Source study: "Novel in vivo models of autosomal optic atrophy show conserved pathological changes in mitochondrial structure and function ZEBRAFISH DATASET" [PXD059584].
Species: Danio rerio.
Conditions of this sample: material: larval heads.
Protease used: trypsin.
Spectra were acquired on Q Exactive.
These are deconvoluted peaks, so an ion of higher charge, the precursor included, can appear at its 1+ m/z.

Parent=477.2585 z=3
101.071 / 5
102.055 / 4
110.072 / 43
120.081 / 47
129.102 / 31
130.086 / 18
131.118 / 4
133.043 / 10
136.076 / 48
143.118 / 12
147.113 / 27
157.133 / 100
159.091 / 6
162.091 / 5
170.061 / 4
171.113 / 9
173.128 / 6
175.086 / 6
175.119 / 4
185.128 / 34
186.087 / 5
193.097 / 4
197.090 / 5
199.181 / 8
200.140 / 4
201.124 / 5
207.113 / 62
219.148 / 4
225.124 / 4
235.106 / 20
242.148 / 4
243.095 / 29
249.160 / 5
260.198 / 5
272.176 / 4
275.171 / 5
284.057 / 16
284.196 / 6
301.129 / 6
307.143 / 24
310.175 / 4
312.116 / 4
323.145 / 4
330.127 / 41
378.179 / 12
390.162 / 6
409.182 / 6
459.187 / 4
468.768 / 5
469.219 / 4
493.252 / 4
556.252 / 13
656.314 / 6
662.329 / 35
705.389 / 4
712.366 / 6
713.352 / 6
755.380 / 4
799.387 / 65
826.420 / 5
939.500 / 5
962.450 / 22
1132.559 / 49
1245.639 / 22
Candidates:
1. ALIGLYHGQVAC[Carbamidomethyl]K, probability 99%
Modifications: carbamidomethylation on C12; Precursor error: -0.8 ppm; Neutral mass: 1428.754 Da; Order taken from the database: A1-L2, G4-L5, G8-V10
Marked peaks:
101.071 / 5 <imm. Q>
102.055 / 4 <?>
110.072 / 43 <imm. H>
120.081 / 47 <?>
129.102 / 31 <y1-H2O>
130.086 / 18 <y1-NH3>
131.118 / 4 <?>
133.043 / 10 <imm. C(cam)>
136.076 / 48 <imm. Y>
143.118 / 12 <internal IG-CO>
147.113 / 27 <y1>
157.133 / 100 <a2>
159.091 / 6 <?>
162.091 / 5 <?>
170.061 / 4 <?>
171.113 / 9 <internal IG>
173.128 / 6 <?>
175.086 / 6 <?>
175.119 / 4 <?>
185.128 / 34 <b2>
186.087 / 5 <internal GQ>
193.097 / 4 <?>
197.090 / 5 <?>
199.181 / 8 <?>
200.140 / 4 <?>
201.124 / 5 <?>
207.113 / 62 <?>
219.148 / 4 <?>
225.124 / 4 <?>
235.106 / 20 <?>
242.148 / 4 <?>
243.095 / 29 <?>
249.160 / 5 <?>
260.198 / 5 <?>
272.176 / 4 <?>
275.171 / 5 <?>
284.057 / 16 <?>
284.196 / 6 <internal LIG>
301.129 / 6 <internal YH>
307.143 / 24 <y2>
310.175 / 4 <?>
312.116 / 4 <?>
323.145 / 4 <internal HGQ>
330.127 / 41 <?>
378.179 / 12 <y3>
390.162 / 6 <?>
409.182 / 6 <?>
459.187 / 4 <?>
468.768 / 5 <?>
469.219 / 4 <?>
493.252 / 4 <?>
556.252 / 13 <?>
656.314 / 6 <?>
662.329 / 35 <y6>
705.389 / 4 <?>
712.366 / 6 <?>
713.352 / 6 <?>
755.380 / 4 <?>
799.387 / 65 <y7>
826.420 / 5 <?>
939.500 / 5 <?>
962.450 / 22 <y8>
1132.559 / 49 <y10>
1245.639 / 22 <y11>